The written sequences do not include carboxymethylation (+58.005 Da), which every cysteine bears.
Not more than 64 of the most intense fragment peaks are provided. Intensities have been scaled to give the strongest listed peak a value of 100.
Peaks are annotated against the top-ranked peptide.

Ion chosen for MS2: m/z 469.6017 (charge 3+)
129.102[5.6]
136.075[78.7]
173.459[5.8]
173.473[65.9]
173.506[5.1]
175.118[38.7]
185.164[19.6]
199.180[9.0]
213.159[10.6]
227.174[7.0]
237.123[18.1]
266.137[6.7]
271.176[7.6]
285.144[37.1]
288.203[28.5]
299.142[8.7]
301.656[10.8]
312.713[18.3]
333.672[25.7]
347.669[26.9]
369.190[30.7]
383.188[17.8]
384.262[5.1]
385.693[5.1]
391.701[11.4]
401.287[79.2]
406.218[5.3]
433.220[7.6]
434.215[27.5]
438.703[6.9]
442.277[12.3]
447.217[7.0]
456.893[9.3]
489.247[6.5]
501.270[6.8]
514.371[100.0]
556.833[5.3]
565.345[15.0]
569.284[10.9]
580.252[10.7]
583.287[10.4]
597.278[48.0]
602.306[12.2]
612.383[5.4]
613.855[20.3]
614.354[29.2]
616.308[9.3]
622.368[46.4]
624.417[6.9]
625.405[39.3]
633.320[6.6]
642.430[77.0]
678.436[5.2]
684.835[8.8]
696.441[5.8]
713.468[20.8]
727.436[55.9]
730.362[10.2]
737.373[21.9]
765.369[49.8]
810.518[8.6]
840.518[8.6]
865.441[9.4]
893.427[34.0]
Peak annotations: 175.118 (y1 +R); 288.203 (y2 +L); 401.287 (y3 +L); 514.371 (y4 +I); 642.430 (y5 +Q); 713.468 (y6 +A); 810.518 (y7 +P); 565.345 (y9++ +RY); 622.368 (y10++ +N); 434.215 (b3 +YNR); 597.278 (b4 +Y); 299.142 (b4++); 347.669 (b5++ +P); 765.369 (b6 +A); 383.188 (b6++); 893.427 (b7 +Q); 447.217 (b7++); 271.176 (y2-NH3); 384.262 (y3-NH3); 625.405 (y5-NH3); 696.441 (y6-NH3); 556.833 (y9-NH3++); 613.855 (y10-NH3++); 580.252 (b4-NH3); 438.703 (b7-NH3++); 406.218 (a3); 569.284 (a4); 737.373 (a6); 199.180 (internal IL-CO); 227.174 (internal IL); 136.075 (immonium Y); 614.354 (y10-NH3++ 13C)
Rank 1: YNRYPAQILLR (very strong, 99%)
PTMs: none | Calculated monoisotopic mass: 1405.7830 Da | Precursor error: +0.2 ppm | Explained intensity: 66% | Cleavages seen: 10 of 10 | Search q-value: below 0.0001 | Neutral mass: 1405.783 Da

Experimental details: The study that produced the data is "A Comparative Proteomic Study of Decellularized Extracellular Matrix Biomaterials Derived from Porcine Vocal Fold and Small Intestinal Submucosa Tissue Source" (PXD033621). The biological material was derived from Sus scrofa. The digest was prepared with trypsin. Tandem mass spectra were obtained on Orbitrap Fusion.